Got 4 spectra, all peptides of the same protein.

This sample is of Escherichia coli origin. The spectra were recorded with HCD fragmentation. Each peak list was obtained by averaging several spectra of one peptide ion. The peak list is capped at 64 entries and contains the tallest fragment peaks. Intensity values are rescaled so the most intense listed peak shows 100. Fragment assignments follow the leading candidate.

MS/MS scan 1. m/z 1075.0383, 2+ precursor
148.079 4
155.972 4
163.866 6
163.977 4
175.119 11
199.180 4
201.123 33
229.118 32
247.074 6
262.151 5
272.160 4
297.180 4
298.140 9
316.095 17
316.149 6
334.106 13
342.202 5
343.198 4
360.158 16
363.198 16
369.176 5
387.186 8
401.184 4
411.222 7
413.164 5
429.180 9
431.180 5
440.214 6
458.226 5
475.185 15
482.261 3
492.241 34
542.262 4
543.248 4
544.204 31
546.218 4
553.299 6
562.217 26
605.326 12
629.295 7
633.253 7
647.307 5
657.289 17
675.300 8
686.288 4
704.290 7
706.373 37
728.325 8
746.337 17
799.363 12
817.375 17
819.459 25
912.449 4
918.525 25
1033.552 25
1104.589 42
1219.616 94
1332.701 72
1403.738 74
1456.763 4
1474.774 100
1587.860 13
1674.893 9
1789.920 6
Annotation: 175.12: y1 +R, 262.15: y2 +S, 363.20: y3 +T, 492.24: y4 +E, 605.33: y5 +I, 706.37: y6 +T, 819.46: y7 +I, 918.53: y8 +V, 1033.55: y9 +D, 1104.59: y10 +A, 1219.62: y11 +D, 1332.70: y12 +L, 1403.74: y13 +A, 1474.77: y14 +A, 1587.86: y15 +I, 1674.89: y16 +S, 1789.92: y17 +D, 229.12: b2 +DI, 360.16: b3 +M, 475.19: b4 +D, 562.22: b5 +S, 675.30: b6 +I, 746.34: b7 +A, 817.38: b8 +A, 1456.76: y14-H2O, 544.20: b5-H2O, 657.29: b6-H2O, 728.33: b7-H2O, 799.36: b8-H2O, 912.45: b9-H2O, 201.12: a2, 647.31: a6, 247.07: int. MD, 272.16: int. SIA, 298.14: int. DSI-H2O, 316.10: int. MDS-H2O, 316.15: int. DSI, 334.11: int. MDS, 343.20: int. SIAA, 387.19: int. DSIA
Suggested sequence: DIMDSIAALDADVITIETSR (near certain, 99%)

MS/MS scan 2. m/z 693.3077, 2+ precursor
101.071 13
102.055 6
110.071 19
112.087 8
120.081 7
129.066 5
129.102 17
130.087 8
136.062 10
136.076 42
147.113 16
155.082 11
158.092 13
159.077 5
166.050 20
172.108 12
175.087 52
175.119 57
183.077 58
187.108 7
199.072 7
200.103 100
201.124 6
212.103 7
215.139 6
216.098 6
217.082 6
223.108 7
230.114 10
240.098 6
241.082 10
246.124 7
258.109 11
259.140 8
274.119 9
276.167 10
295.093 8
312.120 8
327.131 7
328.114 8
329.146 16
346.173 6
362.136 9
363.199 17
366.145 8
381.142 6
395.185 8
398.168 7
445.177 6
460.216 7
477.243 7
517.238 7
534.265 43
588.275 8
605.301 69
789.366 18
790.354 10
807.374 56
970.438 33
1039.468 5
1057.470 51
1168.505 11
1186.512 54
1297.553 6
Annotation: 175.12: y1 +R, 276.17: y2 +T, 363.20: y3 +S, 477.24: y4 +N, 534.27: y5 +G, 605.30: y6 +A, 807.37: y7 +W(ox), 970.44: y8 +Y, 1057.47: y9 +S, 1186.51: y10 +E, 200.10: b2 +AQ, 329.15: b3 +E, 158.09: y1-NH3, 259.14: y2-NH3, 346.17: y3-NH3, 460.22: y4-NH3, 517.24: y5-NH3, 588.28: y6-NH3, 789.37: y7-H2O, 790.35: y7-NH3, 395.19: y7-H2O 2+, 1039.47: y9-H2O, 1168.51: y10-H2O, 1297.55: y11-NH3, 183.08: b2-NH3, 312.12: b3-NH3, 398.17: b4-H2O, 172.11: a2, 129.07: int. AG, 199.07: int. ES-H2O, 217.08: int. ES, 230.11: int. QE-CO, 240.10: int. QE-H2O, 246.12: int. W(ox)A-CO, 258.11: int. QE, 274.12: int. W(ox)A, 366.15: int. YW(ox), 445.18: int. W(ox)AGN, 101.07: immonium Q, 102.06: immonium E, 112.09: immonium R-NH3, 136.08: immonium Y
Suggested sequence: AQESYW(ox)AGNSTR (near certain, 99%)

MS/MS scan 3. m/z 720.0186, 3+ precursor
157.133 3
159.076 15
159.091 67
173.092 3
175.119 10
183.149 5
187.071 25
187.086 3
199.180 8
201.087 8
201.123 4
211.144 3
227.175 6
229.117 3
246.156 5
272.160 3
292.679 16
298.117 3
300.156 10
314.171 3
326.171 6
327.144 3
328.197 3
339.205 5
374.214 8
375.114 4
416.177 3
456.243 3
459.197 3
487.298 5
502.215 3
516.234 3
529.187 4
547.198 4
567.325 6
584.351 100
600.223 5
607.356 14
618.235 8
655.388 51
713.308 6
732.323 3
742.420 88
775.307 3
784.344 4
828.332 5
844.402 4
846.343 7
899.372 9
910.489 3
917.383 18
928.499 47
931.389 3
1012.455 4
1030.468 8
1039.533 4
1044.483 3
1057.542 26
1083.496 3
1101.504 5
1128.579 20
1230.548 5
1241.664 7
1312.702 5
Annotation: 175.12: y1 +R, 246.16: y2 +A, 374.21: y3 +Q, 487.30: y4 +I, 584.35: y5 +P, 292.68: y5 2+, 655.39: y6 +A, 328.20: y6 2+, 742.42: y7 +S, 928.50: y8 +W, 1057.54: y9 +E, 1128.58: y10 +A, 1241.66: y11 +L, 1312.70: y12 +A, 187.07: b2 +DA, 300.16: b3 +L, 502.22: b5 +N(deam)S, 775.31: b8 +GDT, 846.34: b9 +A, 917.38: b10 +A, 1030.47: b11 +L, 1101.50: b12 +A, 1230.55: b13 +E, 567.33: y5-NH3, 910.49: y8-H2O, 456.24: y8-NH3 2+, 1039.53: y9-H2O, 828.33: b9-H2O, 899.37: b10-H2O, 1012.46: b11-H2O, 1083.50: b12-H2O, 159.08: a2, 272.16: a3, 173.09: int. TA, 183.15: int. PI-CO, 201.09: int. AE, 201.12: int. LN(deam)-CO, 211.14: int. PI, 229.12: int. LN(deam), 314.17: int. LAE, 339.21: int. PIQ, 375.11: int. N(deam)SGD, 159.09: immonium W
Suggested sequence: DALN(deam)SGDTAALAEWSAPIQAR (near certain, 99%)

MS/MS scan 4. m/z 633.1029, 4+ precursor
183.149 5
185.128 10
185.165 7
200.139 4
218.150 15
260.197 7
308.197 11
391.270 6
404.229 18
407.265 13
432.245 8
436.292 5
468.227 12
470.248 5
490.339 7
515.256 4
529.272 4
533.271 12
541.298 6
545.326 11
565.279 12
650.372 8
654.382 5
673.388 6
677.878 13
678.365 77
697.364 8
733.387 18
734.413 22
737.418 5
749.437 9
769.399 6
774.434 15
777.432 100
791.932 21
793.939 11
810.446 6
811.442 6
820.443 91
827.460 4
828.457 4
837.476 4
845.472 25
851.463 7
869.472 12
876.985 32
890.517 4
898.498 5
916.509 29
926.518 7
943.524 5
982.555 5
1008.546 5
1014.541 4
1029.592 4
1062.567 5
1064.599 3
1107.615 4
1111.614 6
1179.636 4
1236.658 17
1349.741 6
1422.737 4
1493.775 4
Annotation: 218.15: y2 +AK, 404.23: y3 +W, 533.27: y4 +E, 733.39: y6 +TV, 943.52: y8 +PI, 1111.61: y10 +PA, 677.88: y12 2+ +SR, 734.41: y13 2+ +I, 791.93: y14 2+ +D, 820.44: y15 2+ +G, 876.99: y16 2+ +I, 926.52: y17 2+ +V, 468.23: b4, 565.28: b5 +P, 678.37: b6 +I, 777.43: b7 +V, 890.52: b8 +I, 1062.57: b10 +GD, 793.94: b15 2+, 200.14: y2-H2O, 515.26: y4-H2O, 828.46: y7-H2O, 811.44: y15-H2O 2+, 650.37: a6, 749.44: a7, 308.20: int. PPI, 407.27: int. PPIV, 436.29: int. KPPI
Suggested sequence: C(pyrocam)VKPPIVIGDISRPAPITVEWAK (near certain, 99%)

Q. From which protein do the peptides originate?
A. 5-methyltetrahydropteroyltriglutamate--homocysteine methyltransferase (metE, P25665).

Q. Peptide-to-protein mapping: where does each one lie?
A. AQESYWAGNSTR (22-33), DALNSGDTAALAEWSAPIQAR (361-381), CVKPPIVIGDISRPAPITVEWAK (516-538), DIMDSIAALDADVITIETSR (649-668).

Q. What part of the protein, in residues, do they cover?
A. 76 of 753 residues; coverage 10%.